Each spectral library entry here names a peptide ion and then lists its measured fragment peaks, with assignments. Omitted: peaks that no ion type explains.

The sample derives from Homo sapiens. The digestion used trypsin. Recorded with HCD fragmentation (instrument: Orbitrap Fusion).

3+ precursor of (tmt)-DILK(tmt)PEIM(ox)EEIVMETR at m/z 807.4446
[158.093, 0.06] y1-NH3,
[175.119, 0.22] y1,
[230.170, 1.00] intact tag,
[276.166, 0.24] y2,
[345.196, 0.15] b1,
[458.281, 0.12] b2,
[464.814, 0.19] b4++,
[571.359, 0.12] b3,
[577.860, 0.18] b6++,
[634.401, 0.04] b7++,
[748.398, 0.06] y6,
[786.114, 0.20] precursor-CH4SO+++,
[786.448, 0.32] precursor-CH4SO+++ 13C,
[836.971, 0.07] b10++,
[988.480, 0.05] y8-H2O,
[1089.527, 0.07] y9-CH4SO,
[1428.700, 0.15] y12-CH4SO
Assignment confidence: 99%

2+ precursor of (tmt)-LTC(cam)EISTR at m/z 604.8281
[158.092, 0.10] y1-NH3,
[175.119, 0.44] y1,
[230.170, 1.00] intact tag,
[259.141, 0.08] y2-NH3,
[276.166, 0.05] y2,
[315.258, 0.11] a1,
[343.255, 0.16] b1,
[363.194, 0.05] y3,
[444.304, 0.08] b2,
[476.281, 0.18] y4,
[576.338, 0.22] a3,
[705.380, 0.12] a4,
[733.375, 0.43] b4,
[846.457, 0.07] b5,
[866.401, 0.15] y7,
[933.483, 0.13] b6
Assignment confidence: 99%

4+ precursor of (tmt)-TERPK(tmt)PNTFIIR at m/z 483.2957
[120.080, 0.63] imm(F),
[158.092, 0.18] y1-NH3,
[175.118, 0.89] y1,
[230.170, 1.00] intact tag,
[271.176, 0.20] y2-NH3,
[288.202, 0.11] y2,
[308.683, 0.12] b3++,
[331.216, 0.13] b1,
[401.285, 0.15] y3,
[427.922, 0.08] b7+++,
[460.261, 0.19] b2,
[461.608, 0.08] b8+++,
[510.629, 0.16] b9+++,
[510.964, 0.17] b9+++ 13C,
[527.326, 0.27] b5-NH3++,
[599.336, 0.16] b3-NH3,
[649.401, 0.11] y5,
[657.903, 0.15] y9++,
[686.387, 0.07] int(PNTFII),
[765.440, 0.17] b9++,
[860.504, 0.24] y7
Assignment confidence: 99%

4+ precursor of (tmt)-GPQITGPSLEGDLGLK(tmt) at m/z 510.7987
[224.103, 0.11] int(GPS-H2O),
[230.169, 0.32] intact tag,
[242.113, 0.08] int(GPS),
[245.183, 0.03] y2++,
[284.086, 0.04] int(EGD-H2O),
[287.191, 0.12] b1,
[302.096, 0.03] int(EGD),
[376.275, 1.00] y1,
[484.311, 0.15] a3,
[546.379, 0.56] y3,
[597.391, 0.17] a4,
[599.265, 0.06] int(PSLEGD),
[625.387, 0.29] b4,
[659.460, 0.07] y4,
[726.434, 0.16] b5,
[765.435, 0.03] b6-H2O,
[783.454, 0.19] b6,
[831.518, 0.09] y6,
[960.557, 0.07] y7,
[967.537, 0.08] b8
Assignment confidence: 99%

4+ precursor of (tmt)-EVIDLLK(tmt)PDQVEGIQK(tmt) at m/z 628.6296
[143.118, 0.13] int(GI-CO),
[171.113, 0.03] int(GI),
[185.093, 0.02] int(PD-CO),
[187.071, 0.02] int(EG),
[201.123, 0.03] int(ID-CO),
[213.086, 0.10] int(PD),
[229.118, 0.03] int(ID),
[230.169, 0.59] intact tag,
[244.092, 0.03] int(DQ),
[244.157, 0.10] y2-NH3++,
[252.671, 0.04] y2++,
[286.140, 0.03] int(VEG),
[309.210, 0.03] y3++,
[331.215, 0.02] a1,
[341.144, 0.30] int(PDQ),
[357.173, 0.02] int(QVE),
[359.211, 0.12] b1,
[376.274, 0.45] y1,
[430.284, 0.05] a2,
[440.214, 0.05] int(PDQV),
[458.280, 0.17] b2,
[471.348, 0.03] int(LK(tmt)),
[486.323, 0.06] y2-H2O,
[487.306, 0.21] y2-NH3,
[504.333, 0.74] y2,
[569.258, 0.02] int(PDQVE),
[570.340, 0.02] int(K(tmt)PD),
[571.361, 0.10] b3,
[584.428, 0.05] int(LLK(tmt)),
[617.415, 0.07] y3,
[626.401, 0.03] b7-H2O++,
[635.411, 1.00] b7++,
[674.438, 0.27] y4,
[683.430, 0.02] int(LK(tmt)PD),
[686.390, 0.44] b4,
[698.403, 0.04] int(K(tmt)PDQ),
[741.450, 0.40] b9++,
[785.473, 0.04] y5-H2O,
[796.471, 0.02] b10-H2O++,
[799.471, 0.18] b5,
[803.480, 0.14] y5,
[805.480, 0.23] b10++,
[855.008, 0.07] b11++,
[912.559, 0.12] b6,
[919.532, 0.08] b12++,
[948.046, 0.13] b13++,
[1004.595, 0.02] b14++
Assignment confidence: 99%

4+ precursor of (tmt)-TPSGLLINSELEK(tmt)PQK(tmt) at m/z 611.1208
[202.082, 0.08] int(NS),
[217.082, 0.04] int(SE),
[228.134, 0.06] int(IN),
[230.170, 0.68] intact tag,
[301.197, 0.06] y3++,
[303.222, 0.04] a1,
[313.114, 0.03] int(NSE-H2O),
[331.126, 0.03] int(NSE),
[331.217, 0.21] b1,
[376.275, 0.32] y1,
[479.825, 0.24] y4++,
[487.308, 0.10] a3,
[504.334, 0.07] y2,
[515.302, 0.07] b3,
[544.345, 0.18] y5++,
[572.323, 0.51] b4,
[600.389, 0.11] int(LEK(tmt)),
[600.891, 0.24] y6++,
[601.387, 0.83] y3,
[656.407, 0.05] y7-H2O++,
[657.413, 0.27] a5,
[665.411, 0.13] y7++,
[685.408, 1.00] b5,
[708.925, 0.24] y8++,
[729.429, 0.03] int(ELEK(tmt)),
[756.943, 0.07] y9-H2O++,
[757.437, 0.16] y9-NH3++,
[765.948, 0.38] y9++,
[770.496, 0.10] a6,
[798.492, 0.68] b6,
[813.485, 0.03] y10-H2O++,
[813.980, 0.06] y10-NH3++,
[822.487, 0.07] y10++,
[911.575, 0.08] b7
Assignment confidence: 99%